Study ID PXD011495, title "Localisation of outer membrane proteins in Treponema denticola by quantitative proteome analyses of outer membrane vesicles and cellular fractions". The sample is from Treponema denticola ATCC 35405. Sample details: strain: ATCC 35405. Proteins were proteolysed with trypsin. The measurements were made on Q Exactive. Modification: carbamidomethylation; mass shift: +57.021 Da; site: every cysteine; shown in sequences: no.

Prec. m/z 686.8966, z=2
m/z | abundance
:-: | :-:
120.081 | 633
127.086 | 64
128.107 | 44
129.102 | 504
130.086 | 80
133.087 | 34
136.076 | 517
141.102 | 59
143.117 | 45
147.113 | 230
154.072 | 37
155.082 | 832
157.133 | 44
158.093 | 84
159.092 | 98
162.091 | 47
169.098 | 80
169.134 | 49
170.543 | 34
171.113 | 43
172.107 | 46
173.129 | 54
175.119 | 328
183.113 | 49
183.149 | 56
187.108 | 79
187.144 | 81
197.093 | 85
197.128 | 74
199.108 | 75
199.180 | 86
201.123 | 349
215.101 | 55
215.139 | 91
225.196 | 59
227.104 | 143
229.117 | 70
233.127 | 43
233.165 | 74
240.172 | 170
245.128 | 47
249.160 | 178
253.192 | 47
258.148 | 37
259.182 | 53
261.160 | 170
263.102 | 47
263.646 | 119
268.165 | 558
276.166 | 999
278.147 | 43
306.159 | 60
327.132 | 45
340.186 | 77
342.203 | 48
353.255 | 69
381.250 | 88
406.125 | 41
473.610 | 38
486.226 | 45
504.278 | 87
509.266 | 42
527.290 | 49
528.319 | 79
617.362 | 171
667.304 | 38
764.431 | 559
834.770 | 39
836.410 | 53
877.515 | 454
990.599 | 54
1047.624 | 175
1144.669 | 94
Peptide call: DLPGILFIIDTR (almost certain)
Calculated mass: 1371.7762 Da; Matched intensity: 47%; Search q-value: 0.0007; Taxon: Treponema denticola; Neutral mass: 1371.779 Da
Peak annotations:
  120.081 imm. F
  158.093 y1-NH3
  175.119 y1
  201.123 a2
  229.117 b2
  268.165 internal-LPG
  276.166 y2
  342.203 internal-IID
  381.250 internal-LPGI
  504.278 y4
  528.319 internal-PGILF
  617.362 y5
  764.431 y6
  877.515 y7
  990.599 y8
  1047.624 y9
  1144.669 y10